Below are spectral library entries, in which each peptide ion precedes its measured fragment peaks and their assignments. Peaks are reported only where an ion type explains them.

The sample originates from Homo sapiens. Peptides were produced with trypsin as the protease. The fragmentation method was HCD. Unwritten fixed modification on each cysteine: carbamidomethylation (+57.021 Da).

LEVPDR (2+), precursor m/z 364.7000
175.12 50 y1
197.13 6 int. VP
213.09 4 int. PD
215.14 67 a2
243.14 68 b2
273.12 4 y2-NH3
290.15 3 y2
370.18 20 y3-NH3
387.20 79 y3
469.25 3 y4-NH3
486.27 100 y4
597.31 14 y5-H2O
615.32 52 y5
Posterior probability: 90%